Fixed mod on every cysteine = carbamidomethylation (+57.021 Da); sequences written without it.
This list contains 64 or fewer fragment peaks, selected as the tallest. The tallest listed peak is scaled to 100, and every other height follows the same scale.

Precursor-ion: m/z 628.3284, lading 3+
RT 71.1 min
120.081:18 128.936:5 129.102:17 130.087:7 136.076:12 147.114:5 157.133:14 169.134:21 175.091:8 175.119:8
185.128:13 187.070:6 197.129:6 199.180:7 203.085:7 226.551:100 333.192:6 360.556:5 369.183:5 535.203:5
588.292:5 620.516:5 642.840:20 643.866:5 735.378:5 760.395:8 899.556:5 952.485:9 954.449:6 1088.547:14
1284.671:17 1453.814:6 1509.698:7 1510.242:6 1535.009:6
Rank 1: LAEEGVPVSEIHAFAWK
Probability: 0.90
Modified residues: none; Molecular formula: C88H131N21O25; Precursor mass error: +0.5 ppm; Backbone bonds with an ion: 5 of 16; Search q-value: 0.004; Precursor neutral mass: 1881.963 Da
Peak annotations: immonium F at 120.081, y1-H2O at 129.102, y1-NH3 at 130.087, y1 at 147.114, a2 at 157.133, b2 at 185.128, y2 at 333.192, y11(2+) at 642.840, y9 at 1088.547, y11 at 1284.671

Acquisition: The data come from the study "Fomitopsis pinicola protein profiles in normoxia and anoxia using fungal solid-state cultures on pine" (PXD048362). Material from Fomitopsis pinicola was analysed. Proteolytic enzyme: trypsin. MS/MS acquired on Orbitrap Exploris 480.